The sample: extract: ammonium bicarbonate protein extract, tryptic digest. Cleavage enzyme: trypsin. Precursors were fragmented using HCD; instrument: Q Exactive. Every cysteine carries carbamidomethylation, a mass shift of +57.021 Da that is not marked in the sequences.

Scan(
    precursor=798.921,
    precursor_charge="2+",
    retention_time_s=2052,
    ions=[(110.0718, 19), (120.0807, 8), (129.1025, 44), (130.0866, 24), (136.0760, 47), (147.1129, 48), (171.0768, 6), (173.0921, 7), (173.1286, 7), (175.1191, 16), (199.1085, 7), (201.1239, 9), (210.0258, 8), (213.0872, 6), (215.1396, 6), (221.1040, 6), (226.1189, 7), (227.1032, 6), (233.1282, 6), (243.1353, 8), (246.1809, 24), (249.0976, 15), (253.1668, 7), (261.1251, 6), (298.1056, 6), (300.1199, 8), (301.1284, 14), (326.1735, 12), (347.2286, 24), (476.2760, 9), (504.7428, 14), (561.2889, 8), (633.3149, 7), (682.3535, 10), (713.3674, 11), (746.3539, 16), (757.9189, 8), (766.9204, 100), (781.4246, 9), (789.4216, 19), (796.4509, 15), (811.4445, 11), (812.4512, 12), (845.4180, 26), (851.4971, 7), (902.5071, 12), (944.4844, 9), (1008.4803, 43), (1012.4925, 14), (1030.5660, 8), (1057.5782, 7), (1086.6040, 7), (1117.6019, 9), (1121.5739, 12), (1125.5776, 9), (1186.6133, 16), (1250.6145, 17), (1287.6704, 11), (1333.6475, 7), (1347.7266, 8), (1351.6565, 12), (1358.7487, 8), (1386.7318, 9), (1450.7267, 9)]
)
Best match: IRDM[Oxidation]VDVYLETVK, probability 0.99
Formula: C70H117N17O23S
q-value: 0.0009
Fragment annotation: {"147.1129": "y1", "246.1809": "y2", "347.2286": "y3", "476.2760": "y4", "851.4971": "y7", "746.3539": "b6", "845.4180": "b7", "1008.4803": "b8", "504.7428": "b8++", "1121.5739": "b9", "561.2889": "b9++", "1250.6145": "b10", "1351.6565": "b11", "1450.7267": "b12", "129.1025": "y1-H2O", "130.0866": "y1-NH3", "253.1668": "b2-NH3", "682.3535": "b6-CH4SO", "781.4246": "b7-CH4SO", "944.4844": "b8-CH4SO", "1186.6133": "b10-CH4SO", "1333.6475": "b11-H2O", "1386.7318": "b12-CH4SO", "766.9204": "parent-CH4SO++", "136.0760": "immonium Y"}